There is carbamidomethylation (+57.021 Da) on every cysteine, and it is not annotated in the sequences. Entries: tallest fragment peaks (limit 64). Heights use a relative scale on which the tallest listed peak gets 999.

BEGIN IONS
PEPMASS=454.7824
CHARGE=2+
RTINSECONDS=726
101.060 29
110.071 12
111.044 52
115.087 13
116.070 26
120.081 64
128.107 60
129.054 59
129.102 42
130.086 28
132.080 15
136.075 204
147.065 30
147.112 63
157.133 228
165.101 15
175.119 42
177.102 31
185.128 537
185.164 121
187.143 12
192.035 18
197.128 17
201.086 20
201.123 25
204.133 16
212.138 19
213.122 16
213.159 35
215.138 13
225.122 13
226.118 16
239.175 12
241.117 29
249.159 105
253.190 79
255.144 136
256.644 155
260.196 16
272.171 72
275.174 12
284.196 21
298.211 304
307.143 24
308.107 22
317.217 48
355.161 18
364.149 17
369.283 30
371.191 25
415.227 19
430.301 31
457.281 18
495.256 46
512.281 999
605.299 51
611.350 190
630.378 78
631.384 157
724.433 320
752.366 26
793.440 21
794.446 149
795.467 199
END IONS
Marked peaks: {"a_2": 157.133, "y_1": 175.119, "b_2": 185.128, "LV-CO internal": 185.164, "VP internal": 197.128, "PE(+14.02)-CO internal": 213.122, "LV internal": 213.159, "PE(+14.02) internal": 241.117, "y_2-NH3": 255.144, "y_4^2+": 256.644, "y_2": 272.171, "ALV internal": 284.196, "b_3": 298.211, "y_3": 415.227, "y_4-NH3": 495.256, "y_4": 512.281, "y_5": 611.350, "y_6": 724.433, "y_7": 795.467}
Best hit: IALVPE(+14.02)PR, 90%
Chemical formula: C42H73N11O11 | Mass error: +1.3 ppm | Backbone bonds with an ion: 7 of 7 | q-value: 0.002 | Source protein: RNA-binding region RNP-1 domain-containing protein (DDB_G0284167, Q54Q30) | Organism: Dictyostelium discoideum | Residues whose order the peaks leave open: none

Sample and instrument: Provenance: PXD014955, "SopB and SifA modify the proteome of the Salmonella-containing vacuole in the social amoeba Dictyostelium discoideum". The study covers Dictyostelium discoideum and Salmonella enterica subsp. enterica serovar Typhimurium str. 14028S. Experimental condition: fraction: gel slice 7. The protein sample was treated with trypsin for digestion. Tandem mass spectra were obtained on Q Exactive by means of HCD fragmentation.